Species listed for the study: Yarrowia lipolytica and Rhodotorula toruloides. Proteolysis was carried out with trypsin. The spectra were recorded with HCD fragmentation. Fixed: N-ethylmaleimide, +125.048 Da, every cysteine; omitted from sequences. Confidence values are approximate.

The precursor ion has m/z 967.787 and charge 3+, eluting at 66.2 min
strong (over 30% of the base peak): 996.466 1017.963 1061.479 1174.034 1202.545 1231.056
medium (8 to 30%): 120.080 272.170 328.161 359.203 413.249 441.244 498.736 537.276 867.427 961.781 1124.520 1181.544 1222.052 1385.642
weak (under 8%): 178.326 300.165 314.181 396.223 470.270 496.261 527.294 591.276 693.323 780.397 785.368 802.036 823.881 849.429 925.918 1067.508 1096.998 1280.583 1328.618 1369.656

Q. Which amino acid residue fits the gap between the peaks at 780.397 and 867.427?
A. The separation is 87.030, consistent with serine (S) at residue mass 87.032.

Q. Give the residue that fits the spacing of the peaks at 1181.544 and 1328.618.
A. With a residue mass of 147.068, phenylalanine (F) matches the gap of 147.074.

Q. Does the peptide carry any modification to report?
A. Nope.

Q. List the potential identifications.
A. {"LGGGGVGGPGASPSGFGGFGFGGAPNGTMHSPR": "almost certain"}

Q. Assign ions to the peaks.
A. immonium F at 120.080; y2 at 272.170; y3 at 359.203; a6 at 413.249; b6 at 441.244; y4 at 496.261; y9++ at 498.736; b8-H2O at 537.276; y12++ at 591.276; y14++ at 693.323; b11 at 780.397; y7 at 785.368; y17++ at 823.881; b12 at 867.427; y19++ at 925.918; precursor-H2O+++ at 961.781; y9 at 996.466; y21++ at 1017.963; y22++ at 1061.479; y10 at 1067.508; y23++ at 1096.998; y11 at 1124.520; y25++ at 1174.034; y12 at 1181.544; y26++ at 1202.545; y27-H2O++ at 1222.052; y27++ at 1231.056; y28++ at 1280.583; y13 at 1328.618; b18 at 1369.656; y14 at 1385.642